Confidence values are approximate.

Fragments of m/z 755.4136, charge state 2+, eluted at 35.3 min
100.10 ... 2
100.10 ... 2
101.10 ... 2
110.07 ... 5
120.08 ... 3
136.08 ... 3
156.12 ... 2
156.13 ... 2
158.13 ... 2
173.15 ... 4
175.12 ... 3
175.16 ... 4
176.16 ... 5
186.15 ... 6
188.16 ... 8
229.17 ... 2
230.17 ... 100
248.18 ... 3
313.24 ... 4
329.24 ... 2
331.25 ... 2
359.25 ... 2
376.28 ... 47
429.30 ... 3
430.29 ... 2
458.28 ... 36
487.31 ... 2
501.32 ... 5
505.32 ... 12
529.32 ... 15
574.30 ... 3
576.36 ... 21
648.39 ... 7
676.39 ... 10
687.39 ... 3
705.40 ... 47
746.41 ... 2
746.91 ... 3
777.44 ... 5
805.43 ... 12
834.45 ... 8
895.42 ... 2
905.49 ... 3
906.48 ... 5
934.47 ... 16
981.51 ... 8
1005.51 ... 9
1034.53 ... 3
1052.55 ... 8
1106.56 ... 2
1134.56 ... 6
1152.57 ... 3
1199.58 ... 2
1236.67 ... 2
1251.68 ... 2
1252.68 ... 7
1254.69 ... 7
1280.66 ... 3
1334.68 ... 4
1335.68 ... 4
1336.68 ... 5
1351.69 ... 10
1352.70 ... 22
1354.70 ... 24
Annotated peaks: 120.08 = imm(F); 230.17 = tag ion; 359.25 = y1-NH3; 376.28 = y1; 430.29 = a1; 458.28 = b1; 487.31 = y2-H2O; 501.32 = a2; 505.32 = y2; 529.32 = b2; 576.36 = y3; 648.39 = a3; 676.39 = b3; 687.39 = y4-H2O; 705.40 = y4; 746.41 = prec-H2O++; 746.91 = prec-H2O++ M+1; 777.44 = a4; 805.43 = b4; 834.45 = y5; 906.48 = a5; 934.47 = b5; 981.51 = y6; 1005.51 = b6; 1034.53 = y7-H2O; 1052.55 = y7; 1106.56 = a7; 1134.56 = b7
Peptide call: (+229.16)-K(+100.02)AFEEAEK(+229.16)
Confidence: 0.90
Other contenders: none found
Chemical formula: C62[13C]8H110N12[15N]2O22
Calculated mass: 1508.8128 Da
Intensity explained: 70%
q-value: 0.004
Protein: Transitional endoplasmic reticulum ATPase (Vcp, Q01853)
Organism: Mus musculus
Precursor neutral mass: 1508.813 Da
Stretches of unproven order: none

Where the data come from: Derived from Mus musculus. Recorded for this sample: strain: C57BL/6 background; material: tibialis anterior muscle; health: mixed: healthy and Duchenne muscular dystrophy models; multiplexed genotypes: wild type, mdx, mdx52 (3 mice each); fraction: IEF fraction 28. Proteolysis: trypsin. Fragment spectra were generated by HCD and measured on Q Exactive.